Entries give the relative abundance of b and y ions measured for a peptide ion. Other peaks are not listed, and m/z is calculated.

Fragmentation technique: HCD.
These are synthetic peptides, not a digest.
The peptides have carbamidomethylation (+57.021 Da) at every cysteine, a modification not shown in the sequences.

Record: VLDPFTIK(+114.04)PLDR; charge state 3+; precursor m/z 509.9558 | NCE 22
175.119: I = 2 [y1]
213.160: I = 24 [b2]
250.645: I = 7 [y4++]
328.187: I = 12 [b3]
371.714: I = 12 [y5++]
428.256: I = 6 [y6++]
478.780: I = 4 [y7++]
500.283: I = 47 [y4]
514.792: I = 7 [b8++]
552.314: I = 4 [y8++]
572.308: I = 2 [b5]
600.840: I = 49 [y9++]
658.354: I = 100 [y10++]
673.356: I = 7 [b6]
714.896: I = 22 [y11++]
742.421: I = 12 [y5]
786.440: I = 5 [b7]
855.505: I = 4 [y6]
956.552: I = 5 [y7]
1028.578: I = 1 [b8]

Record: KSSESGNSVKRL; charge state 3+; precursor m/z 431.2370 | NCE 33
132.102: I = 40 [y1]
288.203: I = 10 [y2]
301.703: I = 13 [y5++]
387.235: I = 12 [y7++]
416.298: I = 41 [y3]
430.751: I = 41 [y8++]
495.272: I = 20 [y9++]
515.366: I = 13 [y4]
538.788: I = 34 [y10++]
576.262: I = 13 [b6]
582.304: I = 100 [y11++]
602.398: I = 27 [y5]
716.441: I = 9 [y6]
773.463: I = 12 [y7]
860.495: I = 25 [y8]
989.537: I = 8 [y9]

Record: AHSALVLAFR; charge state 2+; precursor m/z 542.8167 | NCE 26
175.119: I = 3 [y1]
209.103: I = 86 [b2]
296.135: I = 15 [b3]
322.187: I = 2 [y2]
367.172: I = 6 [b4]
393.224: I = 5 [y3]
480.257: I = 7 [b5]
506.309: I = 11 [y4]
507.298: I = 31 [y9++]
579.325: I = 6 [b6]
605.377: I = 15 [y5]
692.409: I = 2 [b7]
718.461: I = 14 [y6]
763.446: I = 1 [b8]
789.498: I = 25 [y7]
876.530: I = 100 [y8]

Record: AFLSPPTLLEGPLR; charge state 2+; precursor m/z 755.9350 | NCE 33
175.119: I = 2 [y1]
219.113: I = 27 [b2]
332.197: I = 11 [b3]
419.229: I = 6 [b4]
442.277: I = 10 [y4]
498.298: I = 9 [y9++]
546.824: I = 100 [y10++]
571.320: I = 5 [y5]
590.340: I = 3 [y11++]
684.404: I = 6 [y6]
797.488: I = 4 [y7]
898.536: I = 5 [y8]
995.588: I = 24 [y9]
1092.641: I = 53 [y10]
1179.673: I = 20 [y11]
1292.757: I = 4 [y12]

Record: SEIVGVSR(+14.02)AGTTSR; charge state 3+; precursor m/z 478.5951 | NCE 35
175.119: I = 11 [y1]
217.082: I = 54 [b2]
262.151: I = 1 [y2]
330.166: I = 9 [b3]
425.230: I = 6 [y8++]
474.765: I = 6 [y9++]
503.275: I = 93 [y10++]
521.268: I = 7 [y5]
552.810: I = 100 [y11++]
592.305: I = 15 [y6]
609.352: I = 63 [y12++]
673.873: I = 3 [y13++]
849.454: I = 1 [y8]

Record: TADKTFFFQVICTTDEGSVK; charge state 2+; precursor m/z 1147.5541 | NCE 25
246.181: I = 13 [y2]
390.235: I = 27 [y4]
416.214: I = 23 [b4]
517.262: I = 32 [b5]
519.277: I = 38 [y5]
634.304: I = 22 [y6]
664.330: I = 41 [b6]
811.398: I = 59 [b7]
836.400: I = 21 [y8]
958.467: I = 21 [b8]
996.430: I = 94 [y9]
1003.998: I = 57 [y17++]
1024.967: I = 15 [b18++]
1061.512: I = 32 [y18++]
1086.526: I = 45 [b9]
1109.514: I = 100 [y10]
1185.594: I = 55 [b10]
1208.583: I = 53 [y11]
1298.678: I = 52 [b11]
1336.641: I = 54 [y12]
1483.710: I = 49 [y13]
1630.778: I = 56 [y14]
1775.831: I = 14 [b15]
1777.847: I = 45 [y15]
1878.894: I = 21 [y16]
1904.874: I = 12 [b16]